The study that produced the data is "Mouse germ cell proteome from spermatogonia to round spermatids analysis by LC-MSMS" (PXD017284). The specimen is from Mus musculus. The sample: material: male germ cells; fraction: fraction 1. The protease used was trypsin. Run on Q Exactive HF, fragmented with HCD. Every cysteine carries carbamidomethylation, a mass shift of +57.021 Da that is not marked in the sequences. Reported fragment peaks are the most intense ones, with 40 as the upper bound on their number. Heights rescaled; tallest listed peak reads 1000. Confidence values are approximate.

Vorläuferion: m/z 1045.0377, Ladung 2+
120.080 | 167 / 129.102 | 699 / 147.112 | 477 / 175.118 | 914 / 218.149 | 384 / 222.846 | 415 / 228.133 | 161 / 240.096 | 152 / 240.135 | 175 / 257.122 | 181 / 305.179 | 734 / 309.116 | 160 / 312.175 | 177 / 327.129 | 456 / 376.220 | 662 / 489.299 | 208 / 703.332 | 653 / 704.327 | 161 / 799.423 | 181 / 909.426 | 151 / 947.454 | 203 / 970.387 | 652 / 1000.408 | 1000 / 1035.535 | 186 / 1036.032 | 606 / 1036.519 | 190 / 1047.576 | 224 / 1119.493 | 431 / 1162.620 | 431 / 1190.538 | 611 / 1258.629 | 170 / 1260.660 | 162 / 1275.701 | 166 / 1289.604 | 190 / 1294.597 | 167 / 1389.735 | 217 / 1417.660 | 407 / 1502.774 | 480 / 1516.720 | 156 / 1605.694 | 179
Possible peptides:
1. ESQQNLNIDKDTTLLASAK 90%
Chemical formula: C87H149N25O34
Calculated monoisotopic mass: 2088.0699 Da
Share of listed intensity explained: 40%
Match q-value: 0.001
Protein: Hyaluronan mediated motility receptor (Hmmr, Q00547)
Location: 49-67
Organism: Mus musculus
Neutral mass: 2088.061 Da
Order taken from the database: E1-L6, K10-L14
Peak annotations: 129.102 = y1-H2O | 147.112 = y1 | 218.149 = y2 | 305.179 = y3 | 327.129 = b3-H2O | 376.220 = y4 | 489.299 = y5 | 909.426 = b8-H2O | 1036.032 = precursor-H2O^2 | 1036.519 = precursor-NH3^2 | 1047.576 = y10 | 1162.620 = y11 | 1275.701 = y12 | 1389.735 = y13